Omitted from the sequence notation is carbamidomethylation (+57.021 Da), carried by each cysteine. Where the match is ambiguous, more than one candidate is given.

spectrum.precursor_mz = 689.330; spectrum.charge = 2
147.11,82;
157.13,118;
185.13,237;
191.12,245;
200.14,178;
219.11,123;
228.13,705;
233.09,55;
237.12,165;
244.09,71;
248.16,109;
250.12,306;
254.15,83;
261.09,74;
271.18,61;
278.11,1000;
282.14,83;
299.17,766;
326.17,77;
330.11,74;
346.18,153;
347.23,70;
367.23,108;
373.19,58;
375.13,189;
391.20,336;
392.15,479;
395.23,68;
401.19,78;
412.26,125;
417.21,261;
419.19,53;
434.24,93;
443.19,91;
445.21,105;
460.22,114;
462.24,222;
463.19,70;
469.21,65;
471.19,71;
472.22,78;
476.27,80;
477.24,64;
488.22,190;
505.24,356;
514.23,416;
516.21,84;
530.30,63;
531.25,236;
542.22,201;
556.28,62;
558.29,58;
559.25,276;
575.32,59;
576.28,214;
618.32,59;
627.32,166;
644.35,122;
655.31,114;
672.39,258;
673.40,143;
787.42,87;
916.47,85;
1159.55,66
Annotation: [(147.11, "y1"), (248.16, "y2"), (347.23, "y3"), (476.27, "y4"), (672.39, "y6"), (787.42, "y7"), (1159.55, "y10"), (219.11, "b2"), (191.12, "a2")]
Leading candidate: FANEQ(+0.98)DPVEVTK
Probability correct: 0.50
Runners-up: FAN(+0.98)EQDPVEVTK (0.40)
Same sequence; the site is what is uncertain.
Measured neutral mass: 1376.645 Da

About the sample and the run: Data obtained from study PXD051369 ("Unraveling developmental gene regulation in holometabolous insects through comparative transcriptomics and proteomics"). Species: Bombyx mori. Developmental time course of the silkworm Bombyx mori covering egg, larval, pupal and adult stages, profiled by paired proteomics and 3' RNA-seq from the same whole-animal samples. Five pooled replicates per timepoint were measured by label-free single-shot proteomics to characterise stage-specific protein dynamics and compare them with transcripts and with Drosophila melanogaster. Conditions of this sample: material: whole animal; time: egg, freshly laid (white); stage: egg. Protease for the digest: trypsin. Instrument used: Orbitrap Exploris 480. Fragmentation used: HCD.